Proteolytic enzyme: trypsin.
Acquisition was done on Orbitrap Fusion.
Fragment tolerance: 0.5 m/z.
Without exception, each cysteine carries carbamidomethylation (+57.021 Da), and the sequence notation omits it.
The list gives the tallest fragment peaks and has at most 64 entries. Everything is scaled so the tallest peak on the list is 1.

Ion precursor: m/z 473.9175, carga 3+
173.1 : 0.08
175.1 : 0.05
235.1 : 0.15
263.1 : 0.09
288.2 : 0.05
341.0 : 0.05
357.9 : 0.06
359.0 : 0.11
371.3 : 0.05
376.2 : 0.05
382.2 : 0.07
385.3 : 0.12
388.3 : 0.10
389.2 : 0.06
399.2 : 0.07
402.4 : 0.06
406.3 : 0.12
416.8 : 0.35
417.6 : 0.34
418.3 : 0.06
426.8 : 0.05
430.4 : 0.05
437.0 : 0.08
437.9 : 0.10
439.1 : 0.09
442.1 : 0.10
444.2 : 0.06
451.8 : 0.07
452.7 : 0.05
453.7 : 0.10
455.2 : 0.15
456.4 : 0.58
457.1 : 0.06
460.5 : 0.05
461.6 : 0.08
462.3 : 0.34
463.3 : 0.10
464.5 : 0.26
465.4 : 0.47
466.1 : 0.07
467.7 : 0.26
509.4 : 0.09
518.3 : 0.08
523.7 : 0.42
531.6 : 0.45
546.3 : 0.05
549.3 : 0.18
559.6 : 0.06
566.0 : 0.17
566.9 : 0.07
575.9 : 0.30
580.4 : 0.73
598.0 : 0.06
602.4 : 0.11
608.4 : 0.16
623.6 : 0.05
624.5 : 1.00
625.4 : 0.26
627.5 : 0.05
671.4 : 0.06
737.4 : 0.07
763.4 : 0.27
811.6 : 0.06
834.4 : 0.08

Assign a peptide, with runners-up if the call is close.
  GDWIHPSELPIR | 0.99

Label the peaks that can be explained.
{"175.1": "y1", "288.2": "y2", "385.3": "y3", "627.5": "y5", "357.9": "y6++", "811.6": "y7", "406.3": "y7++", "531.6": "y9++", "624.5": "y10++", "416.8": "y10+++", "173.1": "b2", "359.0": "b3", "461.6": "b8++", "518.3": "b9++", "388.3": "b7-H2O++", "509.4": "b9-H2O++", "455.2": "y11+++ or b4-NH3"}

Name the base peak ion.
The peak at m/z 624.5 is y10++: the last 10 residues (WIHPSELPIR), charge 2+.